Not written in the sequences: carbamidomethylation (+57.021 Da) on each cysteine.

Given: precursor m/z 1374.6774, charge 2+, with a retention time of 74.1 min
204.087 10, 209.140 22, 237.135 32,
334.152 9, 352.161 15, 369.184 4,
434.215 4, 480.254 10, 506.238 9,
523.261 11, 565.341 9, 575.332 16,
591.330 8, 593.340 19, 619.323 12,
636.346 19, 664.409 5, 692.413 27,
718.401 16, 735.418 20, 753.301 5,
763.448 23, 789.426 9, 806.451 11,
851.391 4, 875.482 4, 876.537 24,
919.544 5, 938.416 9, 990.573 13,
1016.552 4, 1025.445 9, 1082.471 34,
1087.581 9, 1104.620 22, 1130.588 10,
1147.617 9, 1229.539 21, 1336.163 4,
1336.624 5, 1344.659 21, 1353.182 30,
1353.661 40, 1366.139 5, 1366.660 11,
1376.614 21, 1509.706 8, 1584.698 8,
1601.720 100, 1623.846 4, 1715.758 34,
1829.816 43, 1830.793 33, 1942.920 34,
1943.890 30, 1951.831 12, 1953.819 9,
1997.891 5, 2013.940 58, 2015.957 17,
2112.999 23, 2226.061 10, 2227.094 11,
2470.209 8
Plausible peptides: {"HVDK(+43.01)LVALNNPQFFGSSSCGLCVR": "90%"}
Chemical formula: C118H186N36O36S2; Precursor error: +4.7 ppm; Explained intensity: 58%; Source protein: Uncharacterized protein (DPMN_131114, A0A9D4H414); Protein's organism: Dreissena polymorpha; Neutral mass: 2747.340 Da; Stretches of unproven order: H1-V2, P11-Q12, S18-L21, C22-R24
Matched peaks:
209.140	a2
237.135	b2
334.152	b3-H2O
352.161	b3
434.215	y3
506.238	b4-NH3
523.261	b4
619.323	b5-NH3
636.346	b5
718.401	b6-NH3
735.418	b6
789.426	b7-NH3
806.451	b7
851.391	y7
919.544	b8
938.416	y8
1016.552	b9-NH3
1025.445	y9
1082.471	y10
1130.588	b10-NH3
1147.617	b10
1229.539	y11
1366.139	parent-NH3 2+
1376.614	y12
1584.698	y14-NH3
1601.720	y14
1715.758	y15
1829.816	y16
1942.920	y17
2013.940	y18
2112.999	y19
2226.061	y20

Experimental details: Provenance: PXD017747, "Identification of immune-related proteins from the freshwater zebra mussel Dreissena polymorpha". The sample under study is from Dreissena polymorpha. enzyme=trypsin. Mass spectrometer: Q Exactive HF.